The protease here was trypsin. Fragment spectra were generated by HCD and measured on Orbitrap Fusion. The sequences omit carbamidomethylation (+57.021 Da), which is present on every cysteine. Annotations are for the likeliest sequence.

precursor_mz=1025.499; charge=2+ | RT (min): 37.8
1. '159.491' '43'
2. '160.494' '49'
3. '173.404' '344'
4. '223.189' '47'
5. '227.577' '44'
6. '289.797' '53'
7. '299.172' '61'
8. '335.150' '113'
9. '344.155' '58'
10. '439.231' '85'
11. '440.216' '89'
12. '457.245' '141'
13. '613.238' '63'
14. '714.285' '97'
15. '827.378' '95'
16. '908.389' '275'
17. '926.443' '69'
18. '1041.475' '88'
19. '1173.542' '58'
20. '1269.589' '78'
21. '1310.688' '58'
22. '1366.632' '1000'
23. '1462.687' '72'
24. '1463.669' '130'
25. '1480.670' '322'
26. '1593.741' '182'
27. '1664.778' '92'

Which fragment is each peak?
335.15 y_2
613.24 y_4
714.29 y_5
827.38 y_6
926.44 y_7
1041.48 y_8
1269.59 y_10
1366.63 y_11
1480.67 y_12
1593.74 y_13
1664.78 y_14
457.25 b_5
1462.69 y_12-H2O
1463.67 y_12-NH3
439.23 b_5-H2O
440.22 b_5-NH3
299.17 int. AIN

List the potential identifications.
SAINALNPEVDVLTYDCR (very strong, 99%)

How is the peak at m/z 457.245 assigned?
The peak at m/z 457.245 is b_5: the first 5 residues (SAINA), charge 1+.

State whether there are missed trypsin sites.
Missed sites: 0.